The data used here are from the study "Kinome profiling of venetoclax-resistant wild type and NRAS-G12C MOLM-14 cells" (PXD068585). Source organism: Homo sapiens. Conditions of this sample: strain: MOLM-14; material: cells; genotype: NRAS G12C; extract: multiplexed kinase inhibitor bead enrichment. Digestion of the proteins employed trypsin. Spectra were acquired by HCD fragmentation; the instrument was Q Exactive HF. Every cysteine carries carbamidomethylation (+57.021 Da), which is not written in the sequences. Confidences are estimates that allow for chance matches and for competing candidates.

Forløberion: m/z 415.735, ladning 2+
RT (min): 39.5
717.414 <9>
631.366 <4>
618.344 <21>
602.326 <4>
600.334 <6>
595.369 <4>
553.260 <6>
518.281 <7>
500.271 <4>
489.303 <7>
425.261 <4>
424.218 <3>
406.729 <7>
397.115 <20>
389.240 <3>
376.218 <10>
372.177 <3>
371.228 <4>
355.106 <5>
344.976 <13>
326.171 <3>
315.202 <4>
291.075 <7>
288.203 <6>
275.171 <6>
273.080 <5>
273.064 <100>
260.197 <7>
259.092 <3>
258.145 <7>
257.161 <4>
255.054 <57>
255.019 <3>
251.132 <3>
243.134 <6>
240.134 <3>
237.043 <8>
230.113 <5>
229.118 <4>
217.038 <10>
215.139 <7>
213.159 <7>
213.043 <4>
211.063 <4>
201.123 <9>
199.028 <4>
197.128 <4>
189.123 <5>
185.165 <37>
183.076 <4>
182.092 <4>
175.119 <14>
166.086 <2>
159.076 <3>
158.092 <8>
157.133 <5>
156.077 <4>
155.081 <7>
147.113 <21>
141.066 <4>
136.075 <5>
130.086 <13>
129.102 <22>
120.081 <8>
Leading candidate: QALEELK
Match confidence: 50%
Not ruled out: QALEEIK 50%
These differ only by I and L, which have the same mass.
Measured neutral mass: 829.455 Da
Fragment annotation (first sequence):
- y1, 147.11
- y2, 260.20
- y3, 389.24
- y4, 518.28
- y5, 631.37
- y1-H2O, 129.10
- y1-NH3, 130.09
- y3-H2O, 371.23
- y4-H2O, 500.27
- y4-NH3++, 251.13
- b2-H2O, 182.09
- b2-NH3, 183.08
- b4-H2O, 424.22
- b5-H2O, 553.26
- prec-H2O++, 406.73
Probable second peptide in the scan: LVELTQK (2+), giving b2 213.16, y2 275.17, y3 376.22, y4 489.30, y5 618.34, y6 717.41